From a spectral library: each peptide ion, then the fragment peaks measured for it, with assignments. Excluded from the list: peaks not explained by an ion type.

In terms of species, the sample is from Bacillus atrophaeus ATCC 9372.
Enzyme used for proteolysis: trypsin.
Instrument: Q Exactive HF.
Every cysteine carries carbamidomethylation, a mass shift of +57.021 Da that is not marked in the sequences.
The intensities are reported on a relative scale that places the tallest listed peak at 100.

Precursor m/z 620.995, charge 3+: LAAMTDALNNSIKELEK
[129.102,53] [y1-H2O] [130.086,13] [y1-NH3]
[147.113,30] [y1] [157.133,78] [a2]
[185.128,100] [b2] [215.138,20] [internal-EL-CO]
[217.081,15] [internal-TD] [243.133,24] [internal-EL]
[256.165,49] [b3] [258.144,12] [y2-H2O]
[288.118,20] [internal-TDA] [372.175,20] [internal-ELE]
[389.238,11] [y3] [518.276,15] [y4]
[537.796,20] [y9++] [594.337,20] [y10++]
[594.843,25] [y10++ isotope] [629.853,21] [y11++]
[646.371,21] [y5] [687.363,28] [y12++]
[729.379,10] [y13-NH3++] [737.890,53] [y13++]
[803.414,26] [y14++] [829.457,40] [y7-NH3]
[838.925,34] [y15++] [846.491,14] [y7]
[874.442,17] [y16++] [960.526,21] [y8]
[1057.547,20] [y9-NH3] [1074.578,72] [y9]
[1187.674,27] [y10] [1258.697,10] [y11]
[1373.714,15] [y12] [1474.765,13] [y13]
Confidence in the match: secure

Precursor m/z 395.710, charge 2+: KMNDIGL
[84.081,24] [immonium K-NH3] [86.097,100] [immonium L/I]
[88.040,1] [immonium D] [101.108,2] [a1]
[132.102,51] [y1] [171.113,6] [y2-H2O]
[189.123,46] [y2] [230.077,3] [internal-ND]
[246.090,2] [internal-MN] [343.160,4] [internal-NDI]
[357.162,2] [b3-NH3] [361.117,4] [internal-MND]
[374.185,6] [b3] [471.202,3] [b4-H2O]
[472.187,4] [b4-NH3] [489.211,21] [b4]
[602.295,2] [b5]
Confidence in the match: secure

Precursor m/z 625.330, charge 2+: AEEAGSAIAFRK
[102.055,12] [immonium E] [173.092,60] [a2]
[201.086,100] [b2] [259.091,7] [internal-EE]
[303.214,6] [y2] [312.119,9] [b3-H2O]
[330.128,36] [b3] [401.163,6] [b4]
[425.249,7] [y8++] [450.280,11] [y3]
[460.765,8] [y9++] [516.281,13] [y10-H2O++]
[521.318,42] [y4] [525.290,18] [y10++]
[589.804,8] [y11++] [634.399,37] [y5]
[705.435,28] [y6] [792.465,28] [y7]
[849.493,83] [y8] [903.507,6] [y9-NH3]
[920.529,49] [y9] [1049.575,41] [y10]
Confidence in the match: secure

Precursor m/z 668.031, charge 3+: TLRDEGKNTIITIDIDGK
[186.123,9] [b3++] [187.144,25] [a2]
[204.134,31] [y2] [215.138,13] [b2]
[216.097,8] [internal-NT] [319.161,20] [y3]
[330.166,9] [internal-TID] [400.715,11] [b7++]
[432.244,20] [y4] [443.251,11] [internal-ITID]
[448.732,10] [b8-H2O++] [457.737,15] [b8++]
[486.261,14] [b4] [499.256,19] [b9-H2O++]
[499.751,13] [b9-NH3++] [508.260,21] [b9++]
[547.272,28] [y5] [555.797,23] [b10-H2O++]
[556.290,11] [b10-NH3++] [564.801,9] [b10++]
[615.305,12] [b5] [660.358,11] [y6]
[662.351,10] [precursor-NH3+++] [672.330,11] [b6]
[761.403,82] [y7] [800.425,39] [b7]
[874.487,100] [y8] [914.468,16] [b8]
Confidence in the match: secure

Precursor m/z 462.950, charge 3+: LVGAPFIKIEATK
[101.071,9] [internal-GA-CO] [120.081,54] [immonium F]
[129.066,5] [internal-GA] [129.102,19] [y1-H2O]
[130.086,7] [y1-NH3] [147.113,14] [y1]
[157.097,7] [internal-VG] [185.164,88] [a2]
[213.159,18] [b2] [217.133,24] [internal-PF-CO]
[233.164,19] [internal-FI-CO] [242.185,4] [a3]
[245.128,24] [internal-PF] [248.159,7] [y2]
[261.160,3] [internal-FI] [270.181,3] [b3]
[301.187,4] [y3-H2O] [319.196,9] [y3]
[373.186,5] [internal-GAPF] [448.238,6] [y4]
[475.286,8] [y8++] [514.811,6] [y9-H2O++]
[523.815,100] [y9++] [559.328,3] [y10++]
[561.319,14] [y5] [587.844,29] [y11++]
[637.378,9] [y12++] [689.416,25] [y6]
[802.502,27] [y7] [949.566,20] [y8]
[1046.615,15] [y9]
Confidence in the match: secure